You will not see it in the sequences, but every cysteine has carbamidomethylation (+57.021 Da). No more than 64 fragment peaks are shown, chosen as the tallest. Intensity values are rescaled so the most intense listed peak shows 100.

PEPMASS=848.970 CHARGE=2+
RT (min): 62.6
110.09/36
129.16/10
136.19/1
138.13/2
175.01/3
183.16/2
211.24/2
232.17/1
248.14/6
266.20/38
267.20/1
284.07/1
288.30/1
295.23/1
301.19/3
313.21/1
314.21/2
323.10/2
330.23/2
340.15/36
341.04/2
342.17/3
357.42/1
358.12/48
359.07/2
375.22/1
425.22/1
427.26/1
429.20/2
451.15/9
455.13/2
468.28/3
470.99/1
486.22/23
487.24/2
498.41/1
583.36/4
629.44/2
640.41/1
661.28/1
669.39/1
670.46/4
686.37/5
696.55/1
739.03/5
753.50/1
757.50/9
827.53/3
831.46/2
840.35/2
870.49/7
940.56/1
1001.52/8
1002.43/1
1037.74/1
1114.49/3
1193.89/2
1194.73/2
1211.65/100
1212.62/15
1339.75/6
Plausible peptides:
  GYHKPIMLAGGIGNIR: high, 99%
PTMs: none
Chemical formula: C76H125N23O19S
Calculated monoisotopic mass: 1695.9243 Da
Intensity explained: 73%
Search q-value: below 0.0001
Neutral mass: 1695.925 Da
Fragment annotation: 110.09 = Imm-H, 175.01 = y(1), 330.23 = a(3), 340.15 = b(3)-H2O, 358.12 = b(3), 359.07 = b(3) isotope, 468.28 = b(4)-H2O, 486.22 = b(4), 487.24 = b(4) isotope, 583.36 = b(5), 670.46 = y(13) 2+, 686.37 = y(7), 739.03 = y(14) 2+, 757.50 = y(8), 827.53 = b(7), 870.49 = y(9), 1001.52 = y(10), 1002.43 = y(10) isotope, 1114.49 = y(11), 1211.65 = y(12), 1212.62 = y(12) isotope, 1339.75 = y(13)

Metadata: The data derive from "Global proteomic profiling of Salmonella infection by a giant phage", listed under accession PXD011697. This sample is of Salmonella phage SPN3US origin. Conditions of this sample: material: cells; medium: M9CA medium with glucose. Peptides were produced with trypsin as the protease. What were the spectra measured on? Orbitrap Fusion Lumos. Expect fragment mass errors of up to 0.5 m/z.